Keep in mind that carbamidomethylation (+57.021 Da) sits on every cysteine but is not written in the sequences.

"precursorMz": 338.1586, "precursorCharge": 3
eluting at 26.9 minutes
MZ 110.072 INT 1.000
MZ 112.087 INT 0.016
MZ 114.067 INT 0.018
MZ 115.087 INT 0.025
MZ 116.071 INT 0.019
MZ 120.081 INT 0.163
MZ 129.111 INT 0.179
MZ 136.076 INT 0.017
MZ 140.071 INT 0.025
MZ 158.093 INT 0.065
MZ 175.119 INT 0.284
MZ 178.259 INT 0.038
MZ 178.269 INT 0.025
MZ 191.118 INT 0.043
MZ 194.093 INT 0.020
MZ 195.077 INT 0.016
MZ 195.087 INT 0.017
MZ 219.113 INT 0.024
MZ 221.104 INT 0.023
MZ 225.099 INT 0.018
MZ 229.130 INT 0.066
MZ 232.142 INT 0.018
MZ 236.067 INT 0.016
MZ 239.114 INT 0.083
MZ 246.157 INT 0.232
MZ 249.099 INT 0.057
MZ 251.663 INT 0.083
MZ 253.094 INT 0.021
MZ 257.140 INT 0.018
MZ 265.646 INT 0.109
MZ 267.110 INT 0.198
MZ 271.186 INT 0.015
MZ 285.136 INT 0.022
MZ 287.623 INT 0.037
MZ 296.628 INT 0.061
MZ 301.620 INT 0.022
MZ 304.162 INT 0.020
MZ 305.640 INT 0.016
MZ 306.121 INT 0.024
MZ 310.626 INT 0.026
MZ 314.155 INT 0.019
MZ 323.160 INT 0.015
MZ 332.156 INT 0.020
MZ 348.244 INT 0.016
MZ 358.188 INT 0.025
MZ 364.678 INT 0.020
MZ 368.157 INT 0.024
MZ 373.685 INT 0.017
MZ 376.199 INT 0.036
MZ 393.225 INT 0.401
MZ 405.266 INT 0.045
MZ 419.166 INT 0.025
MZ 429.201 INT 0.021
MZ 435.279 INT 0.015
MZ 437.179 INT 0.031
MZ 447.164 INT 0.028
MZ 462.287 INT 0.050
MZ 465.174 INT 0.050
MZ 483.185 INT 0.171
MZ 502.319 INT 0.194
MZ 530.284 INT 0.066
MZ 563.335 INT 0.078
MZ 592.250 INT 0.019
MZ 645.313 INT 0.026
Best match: HETDHFAR
Estimated confidence: secure, 99%
Not ruled out: none in contention
Modified residues: none
Formula: C43H61N15O14
Calculated monoisotopic mass: 1011.4522 Da
Precursor error: +1.7 ppm
Bond coverage: 6 of 7
Precursor neutral mass: 1011.454 Da
Stretches of unproven order: H1-E2
Peak assignments:
MZ 110.072 INT 1.000 = immonium H
MZ 112.087 INT 0.016 = immonium R-17
MZ 114.067 INT 0.018 = ?
MZ 115.087 INT 0.025 = ?
MZ 116.071 INT 0.019 = ?
MZ 120.081 INT 0.163 = immonium F
MZ 129.111 INT 0.179 = ?
MZ 136.076 INT 0.017 = ?
MZ 140.071 INT 0.025 = ?
MZ 158.093 INT 0.065 = y1-17
MZ 175.119 INT 0.284 = y1
MZ 178.259 INT 0.038 = ?
MZ 178.269 INT 0.025 = ?
MZ 191.118 INT 0.043 = int FA-28
MZ 194.093 INT 0.020 = ?
MZ 195.077 INT 0.016 = ?
MZ 195.087 INT 0.017 = ?
MZ 219.113 INT 0.024 = int FA
MZ 221.104 INT 0.023 = ?
MZ 225.099 INT 0.018 = int DH-28
MZ 229.130 INT 0.066 = y2-17
MZ 232.142 INT 0.018 = ?
MZ 236.067 INT 0.016 = ?
MZ 239.114 INT 0.083 = a2
MZ 246.157 INT 0.232 = y2
MZ 249.099 INT 0.057 = b2-18
MZ 251.663 INT 0.083 = ?
MZ 253.094 INT 0.021 = int DH
MZ 257.140 INT 0.018 = int HF-28
MZ 265.646 INT 0.109 = y4^2
MZ 267.110 INT 0.198 = b2
MZ 271.186 INT 0.015 = ?
MZ 285.136 INT 0.022 = int HF
MZ 287.623 INT 0.037 = ?
MZ 296.628 INT 0.061 = ?
MZ 301.620 INT 0.022 = b5-18^2
MZ 304.162 INT 0.020 = ?
MZ 305.640 INT 0.016 = ?
MZ 306.121 INT 0.024 = ?
MZ 310.626 INT 0.026 = b5^2
MZ 314.155 INT 0.019 = y5-18^2
MZ 323.160 INT 0.015 = y5^2
MZ 332.156 INT 0.020 = parent-18^3
MZ 348.244 INT 0.016 = ?
MZ 358.188 INT 0.025 = ?
MZ 364.678 INT 0.020 = y6-18^2
MZ 368.157 INT 0.024 = b3
MZ 373.685 INT 0.017 = y6^2
MZ 376.199 INT 0.036 = y3-17
MZ 393.225 INT 0.401 = y3
MZ 405.266 INT 0.045 = ?
MZ 419.166 INT 0.025 = ?
MZ 429.201 INT 0.021 = y7-18^2
MZ 435.279 INT 0.015 = ?
MZ 437.179 INT 0.031 = ?
MZ 447.164 INT 0.028 = ?
MZ 462.287 INT 0.050 = ?
MZ 465.174 INT 0.050 = b4-18
MZ 483.185 INT 0.171 = b4
MZ 502.319 INT 0.194 = ?
MZ 530.284 INT 0.066 = y4
MZ 563.335 INT 0.078 = ?
MZ 592.250 INT 0.019 = ?
MZ 645.313 INT 0.026 = y5

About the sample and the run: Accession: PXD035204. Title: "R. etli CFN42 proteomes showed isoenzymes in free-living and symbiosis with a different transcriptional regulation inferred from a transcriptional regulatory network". This one is from Rhizobium etli CFN 42. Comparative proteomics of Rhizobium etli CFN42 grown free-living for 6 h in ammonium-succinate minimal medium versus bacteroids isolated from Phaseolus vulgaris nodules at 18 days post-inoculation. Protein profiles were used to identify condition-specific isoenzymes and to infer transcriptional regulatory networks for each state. The sample: strain: CFN42; material: free-living cells; setting: free-living culture; time: 6 h growth; medium: minimal medium with ammonium chloride and succinate. Protein cleavage by trypsin. The spectra come from LTQ, and fragmentation was by HCD.